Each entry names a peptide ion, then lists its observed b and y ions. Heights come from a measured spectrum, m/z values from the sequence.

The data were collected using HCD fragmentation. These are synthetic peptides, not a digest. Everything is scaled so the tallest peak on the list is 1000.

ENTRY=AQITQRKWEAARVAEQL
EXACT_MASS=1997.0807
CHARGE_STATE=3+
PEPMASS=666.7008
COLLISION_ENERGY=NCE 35
mass,Abundance,assignment
132.102,250,y(1)
200.103,880,b(2)
260.160,30,y(2)
313.187,60,b(3)
414.235,40,b(4)
506.788,40,b(8)(2+)
559.309,30,y(5)
698.394,40,b(6)
720.397,90,b(12)(2+)
728.905,80,y(12)(2+)
786.447,70,y(7)
792.934,120,y(13)(2+)
805.450,40,b(14)(2+)
843.458,890,y(14)(2+)
857.484,220,y(8)
869.971,260,b(15)(2+)
900.000,1000,y(15)(2+)
934.000,140,b(16)(2+)
964.029,40,y(16)(2+)
986.527,170,y(9)
1172.606,80,y(10)
1300.701,80,y(11)

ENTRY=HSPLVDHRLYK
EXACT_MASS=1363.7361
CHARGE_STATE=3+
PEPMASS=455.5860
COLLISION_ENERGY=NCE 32
mass,Abundance,assignment
147.113,190,y(1)
225.098,830,b(2)
310.176,90,y(2)
322.151,20,b(3)
358.714,1000,y(5)(2+)
416.227,50,y(6)(2+)
423.260,40,y(3)
435.235,270,b(4)
465.761,70,y(7)(2+)
471.749,70,b(8)(2+)
522.303,100,y(8)(2+)
528.291,50,b(9)(2+)
534.303,40,b(5)
570.830,360,y(9)(2+)
579.361,130,y(4)
609.823,70,b(10)(2+)
614.346,190,y(10)(2+)
649.330,140,b(6)
716.420,410,y(5)
831.447,260,y(6)
930.516,180,y(7)
1043.600,70,y(8)

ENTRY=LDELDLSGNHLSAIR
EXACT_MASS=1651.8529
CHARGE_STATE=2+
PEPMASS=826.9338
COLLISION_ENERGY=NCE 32
mass,Abundance,assignment
175.119,180,y(1)
229.118,490,b(2)
288.203,60,y(2)
358.161,670,b(3)
359.240,100,y(3)
434.243,30,y(8)(2+)
446.272,320,y(4)
471.245,80,b(4)
477.759,100,y(9)(2+)
534.301,160,y(10)(2+)
559.356,220,y(5)
586.272,220,b(5)
591.815,150,y(11)(2+)
648.357,170,y(12)(2+)
696.415,200,y(6)
699.356,20,b(6)
712.878,150,y(13)(2+)
770.392,130,y(14)(2+)
810.458,120,y(7)
867.480,570,y(8)
954.512,1000,y(9)
1067.596,460,y(10)
1094.511,50,b(10)
1182.623,650,y(11)
1207.595,40,b(11)
1294.627,30,b(12)
1295.707,140,y(12)
1365.664,20,b(13)
1424.749,50,y(13)
1478.749,10,b(14)
1539.776,20,y(14)

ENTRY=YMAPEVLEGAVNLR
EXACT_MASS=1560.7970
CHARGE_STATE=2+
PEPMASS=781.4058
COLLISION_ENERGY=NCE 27
mass,Abundance,assignment
175.119,140,y(1)
295.111,360,b(2)
366.148,150,b(3)
402.246,90,y(3)
501.314,80,y(4)
598.835,1000,y(11)(2+)
629.373,430,y(6)
634.354,390,y(12)(2+)
691.312,90,b(6)
758.416,440,y(7)
871.500,560,y(8)
933.439,70,b(8)
970.568,160,y(9)
1099.611,110,y(10)
1196.663,630,y(11)
1267.700,280,y(12)

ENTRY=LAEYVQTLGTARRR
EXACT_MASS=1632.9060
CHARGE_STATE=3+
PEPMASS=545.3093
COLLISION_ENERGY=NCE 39
mass,Abundance,assignment
175.119,1000,y(1)
185.128,770,b(2)
314.171,220,b(3)
331.220,50,y(2)
358.717,60,y(6)(2+)
415.259,70,y(7)(2+)
465.783,180,y(8)(2+)
477.234,20,b(4)
529.812,430,y(9)(2+)
579.347,350,y(10)(2+)
652.354,310,b(12)(2+)
660.878,320,y(11)(2+)
725.400,330,y(12)(2+)
730.404,30,b(13)(2+)
760.918,240,y(13)(2+)

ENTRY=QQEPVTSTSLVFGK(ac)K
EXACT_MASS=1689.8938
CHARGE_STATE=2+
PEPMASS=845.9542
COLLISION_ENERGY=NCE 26
mass,Abundance,assignment
147.113,60,y(1)
257.124,230,b(2)
317.218,50,y(2)
374.240,160,y(3)
386.167,290,b(3)
521.308,300,y(4)
555.314,10,y(10)(2+)
582.288,10,b(5)
620.377,130,y(5)
653.374,440,y(12)(2+)
717.896,40,y(13)(2+)
733.461,80,y(6)
820.493,140,y(7)
921.540,180,y(8)
1008.572,400,y(9)
1109.620,710,y(10)
1208.688,80,y(11)
1305.741,1000,y(12)
1434.784,240,y(13)

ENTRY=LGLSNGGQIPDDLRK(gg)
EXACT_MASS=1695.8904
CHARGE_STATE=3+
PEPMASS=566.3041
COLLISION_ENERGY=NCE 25
mass,Abundance,assignment
171.113,40,b(2)
261.156,60,y(1)
284.197,30,b(3)
429.227,660,y(6)(2+)
485.769,40,y(7)(2+)
530.341,40,y(3)
606.820,30,y(10)(2+)
645.368,30,y(4)
663.842,30,y(11)(2+)
707.358,60,y(12)(2+)
727.373,310,b(8)
760.395,90,y(5)
763.900,30,y(13)(2+)
792.410,100,y(14)(2+)
840.457,90,b(9)
857.448,1000,y(6)
970.532,40,y(7)

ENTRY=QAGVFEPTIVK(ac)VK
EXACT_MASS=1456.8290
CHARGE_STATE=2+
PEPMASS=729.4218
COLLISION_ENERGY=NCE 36
mass,Abundance,assignment
147.113,100,y(1)
200.103,430,b(2)
246.181,110,y(2)
257.124,330,b(3)
356.193,100,b(4)
413.773,140,y(7)(2+)
416.287,560,y(3)
503.261,10,b(5)
515.355,420,y(4)
628.439,140,y(5)
632.304,20,b(6)
729.487,110,y(6)
826.540,1000,y(7)
955.582,200,y(8)
1102.651,390,y(9)
1201.719,30,y(10)
1258.741,120,y(11)

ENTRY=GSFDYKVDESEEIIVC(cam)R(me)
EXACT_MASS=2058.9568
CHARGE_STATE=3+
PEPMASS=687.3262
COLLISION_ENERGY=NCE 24
mass,Abundance,assignment
145.061,30,b(2)
189.135,40,y(1)
281.163,90,y(4)(2+)
292.129,10,b(3)
337.705,70,y(5)(2+)
349.165,210,y(2)
402.226,30,y(6)(2+)
407.156,40,b(4)
448.234,700,y(3)
561.318,1000,y(4)
564.746,30,b(10)(2+)
570.219,50,b(5)
629.267,110,b(11)(2+)
674.402,400,y(5)
693.788,510,b(12)(2+)
698.314,20,b(6)
745.880,30,y(12)(2+)
750.330,170,b(13)(2+)
797.383,50,b(7)
803.444,220,y(6)
806.872,30,b(14)(2+)
827.411,70,y(13)(2+)
884.925,110,y(14)(2+)
912.410,50,b(8)
932.487,40,y(7)
958.459,70,y(15)(2+)
1019.519,30,y(8)
1041.452,100,b(9)
1128.484,70,b(10)
1257.527,110,b(11)
1386.570,320,b(12)
1499.654,70,b(13)

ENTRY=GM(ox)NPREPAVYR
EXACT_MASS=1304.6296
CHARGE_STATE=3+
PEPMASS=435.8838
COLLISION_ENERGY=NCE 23
mass,Abundance,assignment
205.064,150,b(2)
286.634,10,b(5)(2+)
303.174,100,y(5)(2+)
319.107,50,b(3)
338.182,40,y(2)
351.155,40,b(6)(2+)
435.200,20,b(8)(2+)
437.251,80,y(3)
445.746,20,y(7)(2+)
494.272,490,y(8)(2+)
508.288,40,y(4)
551.294,1000,y(9)(2+)
605.341,60,y(5)
701.304,40,b(6)